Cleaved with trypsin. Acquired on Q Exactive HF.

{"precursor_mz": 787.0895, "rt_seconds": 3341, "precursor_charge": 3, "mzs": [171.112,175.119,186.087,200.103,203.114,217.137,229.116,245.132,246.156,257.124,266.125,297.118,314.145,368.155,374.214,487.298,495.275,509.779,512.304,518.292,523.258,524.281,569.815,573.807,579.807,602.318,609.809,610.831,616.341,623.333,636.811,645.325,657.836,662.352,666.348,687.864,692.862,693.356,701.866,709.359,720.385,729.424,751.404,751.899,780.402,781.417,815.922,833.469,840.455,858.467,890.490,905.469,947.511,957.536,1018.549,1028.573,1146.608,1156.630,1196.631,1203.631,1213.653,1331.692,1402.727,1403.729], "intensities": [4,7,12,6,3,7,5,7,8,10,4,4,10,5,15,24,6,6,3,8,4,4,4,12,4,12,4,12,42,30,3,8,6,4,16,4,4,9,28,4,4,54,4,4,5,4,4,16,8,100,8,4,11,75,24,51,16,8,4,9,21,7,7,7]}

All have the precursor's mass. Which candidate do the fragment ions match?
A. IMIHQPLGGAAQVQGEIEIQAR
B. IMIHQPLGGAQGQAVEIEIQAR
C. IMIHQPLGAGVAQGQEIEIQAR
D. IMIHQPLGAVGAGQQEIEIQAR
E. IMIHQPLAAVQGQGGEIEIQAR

The answer is B.

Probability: 99%
Ion assignments: 171.112 (int(LG)) | 175.119 (y1) | 186.087 (int(QG)) | 200.103 (int(AQ)) | 217.137 (a2) | 229.116 (int(VE)) | 245.132 (b2) | 246.156 (y2) | 257.124 (int(GAQ)) | 266.125 (int(HQ)) | 314.145 (int(QGQ)) | 374.214 (y3) | 487.298 (y4) | 495.275 (b4) | 509.779 (b10 2+) | 524.281 (int(PLGGAQ)) | 569.815 (y10-H2O 2+) | 573.807 (b11 2+) | 602.318 (b12 2+) | 616.341 (y5) | 623.333 (b5) | 657.836 (b13-NH3 2+) | 662.352 (y12-H2O 2+) | 666.348 (b13 2+) | 692.862 (b14-H2O 2+) | 693.356 (b14-NH3 2+) | 701.866 (b14 2+) | 720.385 (b6) | 729.424 (y6) | 751.404 (b15 2+) | 751.899 (b15 2+ isotope) | 781.417 (parent-NH3 3+) | 815.922 (b16 2+) | 833.469 (b7) | 840.455 (y7-H2O) | 858.467 (y7) | 890.490 (b8) | 947.511 (b9) | 957.536 (y8) | 1018.549 (b10) | 1028.573 (y9) | 1146.608 (b11) | 1156.630 (y10) | 1196.631 (y11-NH3) | 1203.631 (b12) | 1213.653 (y11) | 1331.692 (b13) | 1402.727 (b14) | 1403.729 (b14 isotope)